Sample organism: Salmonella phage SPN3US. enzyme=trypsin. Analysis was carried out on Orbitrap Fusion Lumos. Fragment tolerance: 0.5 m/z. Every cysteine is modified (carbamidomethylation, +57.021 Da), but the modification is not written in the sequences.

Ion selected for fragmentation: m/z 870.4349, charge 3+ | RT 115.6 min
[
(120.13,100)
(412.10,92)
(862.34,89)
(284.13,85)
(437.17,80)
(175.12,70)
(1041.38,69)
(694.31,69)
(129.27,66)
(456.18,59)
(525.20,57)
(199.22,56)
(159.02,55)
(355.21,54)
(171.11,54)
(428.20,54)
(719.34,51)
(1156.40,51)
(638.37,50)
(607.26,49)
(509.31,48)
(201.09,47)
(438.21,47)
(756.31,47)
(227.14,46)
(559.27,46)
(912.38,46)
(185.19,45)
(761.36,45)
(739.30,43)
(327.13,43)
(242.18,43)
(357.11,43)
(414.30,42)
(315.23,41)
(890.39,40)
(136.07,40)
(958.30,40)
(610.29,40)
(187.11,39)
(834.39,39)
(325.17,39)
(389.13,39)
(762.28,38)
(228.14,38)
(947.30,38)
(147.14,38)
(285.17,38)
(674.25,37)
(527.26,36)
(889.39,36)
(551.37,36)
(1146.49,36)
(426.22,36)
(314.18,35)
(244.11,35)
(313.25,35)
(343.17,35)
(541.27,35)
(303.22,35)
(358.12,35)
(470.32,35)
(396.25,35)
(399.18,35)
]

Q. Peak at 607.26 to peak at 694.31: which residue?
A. The spacing of 87.05 matches serine (S), whose residue mass is 87.03.

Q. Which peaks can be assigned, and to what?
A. imm. F = 120.13, imm. W = 159.02, b(2)+ = 171.11, y(1)+ = 175.12, b(3)+ = 284.13, b(4)+ = 355.21, y(3)+ = 437.17, b(5)+ = 456.18, b(6)+ = 527.26, y(5)+ = 607.26, y(6)+ = 694.31, y(7)+ = 912.38, y(8)+ = 1041.38, y(9)+ = 1156.40

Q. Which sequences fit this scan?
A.
* LGLATAPWQLLTSTDEW[+31.9898]SGIFDR (90%)

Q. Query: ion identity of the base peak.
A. At m/z 120.13: imm. F, corresponding to the immonium ion of phenylalanine.

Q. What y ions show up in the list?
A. y1, y3, y5, y6, y7, y8 and y9.

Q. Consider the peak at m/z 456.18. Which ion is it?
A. That's b(5)+ at m/z 456.18, in other words the first 5 residues (LGLAT), charge 1+.

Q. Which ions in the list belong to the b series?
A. b2, b3, b4, b5 and b6.